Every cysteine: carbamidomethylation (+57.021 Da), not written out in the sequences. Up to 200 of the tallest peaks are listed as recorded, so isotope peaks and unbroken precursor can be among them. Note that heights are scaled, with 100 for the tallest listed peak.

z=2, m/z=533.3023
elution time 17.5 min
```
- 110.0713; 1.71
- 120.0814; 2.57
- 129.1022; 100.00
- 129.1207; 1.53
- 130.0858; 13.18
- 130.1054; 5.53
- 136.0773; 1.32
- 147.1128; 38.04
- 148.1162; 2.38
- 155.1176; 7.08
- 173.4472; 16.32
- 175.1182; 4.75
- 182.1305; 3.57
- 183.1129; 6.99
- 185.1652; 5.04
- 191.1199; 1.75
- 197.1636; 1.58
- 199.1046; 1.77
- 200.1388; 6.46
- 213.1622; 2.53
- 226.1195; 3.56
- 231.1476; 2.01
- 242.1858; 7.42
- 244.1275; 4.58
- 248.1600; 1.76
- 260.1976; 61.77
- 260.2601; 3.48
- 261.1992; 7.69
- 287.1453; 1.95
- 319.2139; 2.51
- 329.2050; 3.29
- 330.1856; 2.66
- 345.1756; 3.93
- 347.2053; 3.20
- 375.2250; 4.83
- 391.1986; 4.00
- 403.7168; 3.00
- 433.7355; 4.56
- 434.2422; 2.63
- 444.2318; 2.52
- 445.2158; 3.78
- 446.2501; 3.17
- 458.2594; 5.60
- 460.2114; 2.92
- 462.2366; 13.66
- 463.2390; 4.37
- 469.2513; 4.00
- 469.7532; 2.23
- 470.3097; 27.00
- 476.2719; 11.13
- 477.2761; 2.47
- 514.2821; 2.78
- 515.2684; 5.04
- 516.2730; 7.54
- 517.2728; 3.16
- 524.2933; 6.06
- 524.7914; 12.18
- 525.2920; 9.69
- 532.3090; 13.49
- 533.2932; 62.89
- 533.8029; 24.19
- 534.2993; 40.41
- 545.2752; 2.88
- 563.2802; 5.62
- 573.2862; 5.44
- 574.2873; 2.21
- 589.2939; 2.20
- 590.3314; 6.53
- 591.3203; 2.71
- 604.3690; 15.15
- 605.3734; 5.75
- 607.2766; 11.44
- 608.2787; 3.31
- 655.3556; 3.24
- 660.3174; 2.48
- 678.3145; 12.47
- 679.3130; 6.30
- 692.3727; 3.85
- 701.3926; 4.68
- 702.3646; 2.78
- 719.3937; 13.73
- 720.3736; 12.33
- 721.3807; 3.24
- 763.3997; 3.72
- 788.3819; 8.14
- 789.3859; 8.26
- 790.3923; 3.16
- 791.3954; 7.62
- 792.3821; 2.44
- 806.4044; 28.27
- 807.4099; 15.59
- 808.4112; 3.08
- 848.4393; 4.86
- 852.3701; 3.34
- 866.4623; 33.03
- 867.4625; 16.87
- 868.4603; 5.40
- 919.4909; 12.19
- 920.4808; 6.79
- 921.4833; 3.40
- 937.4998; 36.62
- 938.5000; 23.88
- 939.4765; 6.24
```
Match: KAFN[+0.9840]KTDLK, probability 99%
Modified residues: deamidation on N4 | Monoisotopic mass: 1064.5866 Da | Explained intensity: 61% | Bonds covered: 8 of 8 | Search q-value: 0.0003 | Protein's organism: Fusobacterium nucleatum | Observed mass: 1064.590 Da | Order not shown by the fragments: none
Annotation:
- 147.1128: y1
- 260.1976: y2
- 375.2250: y3
- 476.2719: y4
- 604.3690: y5
- 719.3937: y6
- 866.4623: y7
- 433.7355: y7²⁺
- 937.4998: y8
- 469.2513: y8²⁺
- 200.1388: b2
- 347.2053: b3
- 462.2366: b4
- 590.3314: b5
- 806.4044: b7
- 919.4909: b8
- 129.1022: y1-H2O
- 130.0858: y1-NH3
- 242.1858: y2-H2O
- 458.2594: y4-H2O
- 701.3926: y6-H2O
- 702.3646: y6-NH3
- 920.4808: y8-NH3
- 182.1305: b2-H2O
- 183.1129: b2-NH3
- 330.1856: b3-NH3
- 789.3859: b7-NH3
- 319.2139: a3
- 434.2422: a4
- 524.2933: prec-H2O²⁺
- 524.7914: prec-NH3²⁺
- 244.1275: N[+0.9840]K internal
- 345.1756: N[+0.9840]KT internal
- 391.1986: FN[+0.9840]K internal
- 120.0814: imm(F)
- 130.1054: y1-H2O iso1
- 148.1162: y1 iso1
- 261.1992: y2 iso1
- 463.2390: b4 iso1
- 469.7532: y8²⁺ iso1
- 477.2761: y4 iso1
- 525.2920: prec-NH3²⁺ iso1
- 605.3734: y5 iso1
- 790.3923: b7-NH3 iso1
- 807.4099: b7 iso1
- 808.4112: b7 iso2
- 867.4625: y7 iso1
- 868.4603: y7 iso2
- 921.4833: y8-NH3 iso1
- 938.5000: y8 iso1

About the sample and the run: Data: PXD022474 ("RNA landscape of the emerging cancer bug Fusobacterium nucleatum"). The specimen is from Fusobacterium nucleatum subsp. nucleatum ATCC 23726. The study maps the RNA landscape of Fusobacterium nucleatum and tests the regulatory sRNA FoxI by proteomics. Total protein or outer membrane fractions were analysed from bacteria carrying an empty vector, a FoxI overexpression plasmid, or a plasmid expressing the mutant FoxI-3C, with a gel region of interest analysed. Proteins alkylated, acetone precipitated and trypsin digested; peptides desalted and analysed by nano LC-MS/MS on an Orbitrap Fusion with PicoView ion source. The sample: strain: ATCC 23726. The protease here was trypsin. The fragmentation method was HCD, and the measurements were made on Orbitrap Fusion.